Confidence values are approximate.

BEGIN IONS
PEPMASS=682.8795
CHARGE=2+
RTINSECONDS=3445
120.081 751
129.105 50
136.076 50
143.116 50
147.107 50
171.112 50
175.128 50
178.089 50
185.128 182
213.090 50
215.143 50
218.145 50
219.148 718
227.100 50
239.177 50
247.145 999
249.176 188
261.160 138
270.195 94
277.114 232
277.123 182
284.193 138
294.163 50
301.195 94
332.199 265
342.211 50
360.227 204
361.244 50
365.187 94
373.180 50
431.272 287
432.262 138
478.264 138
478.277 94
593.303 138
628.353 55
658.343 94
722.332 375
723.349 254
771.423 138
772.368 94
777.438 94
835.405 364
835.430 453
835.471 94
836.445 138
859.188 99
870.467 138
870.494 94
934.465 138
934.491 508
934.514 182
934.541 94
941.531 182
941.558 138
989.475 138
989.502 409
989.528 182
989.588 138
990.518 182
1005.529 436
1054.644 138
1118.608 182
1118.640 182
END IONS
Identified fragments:
ion	m/z
y1 +K	147.11
y2 +A	218.15
y3 +M(ox)	365.19
y4 +L	478.26
y5 +D	593.30
y6 +E	722.33
y7 +I	835.43
y8 +V	934.49
y9 +A	1005.53
y10 +L	1118.61
b2 +VF	247.15
b3 +L	360.23
b4 +A	431.27
y1-H2O	129.11
y6-CH4SO	658.34
y7-CH4SO	771.42
y8-CH4SO	870.49
y9-CH4SO	941.53
b3-H2O	342.21
a2	219.15
internal AV-CO	143.12
internal AV	171.11
internal LA	185.13
internal FL	261.16
internal LAV	284.19
internal FLA	332.20
imm F	120.08
y7 M+1	836.45
Possible identities:
#1 VFLAVIEDLM(ox)AK (very strong)
Bond coverage: 10 of 11; Precursor neutral mass: 1363.744 Da; Order not fixed by the main ion series: V1-F2

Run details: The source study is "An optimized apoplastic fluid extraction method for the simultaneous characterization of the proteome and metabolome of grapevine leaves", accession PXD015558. The sample comes from Vitis vinifera. Experimental condition: material: leaf apoplastic fluid; extract: apoplastic proteins, methanol/ammonium acetate precipitated, in-gel trypsin digest. Peptides were generated by digestion with trypsin. The instrument used was TripleTOF 6600.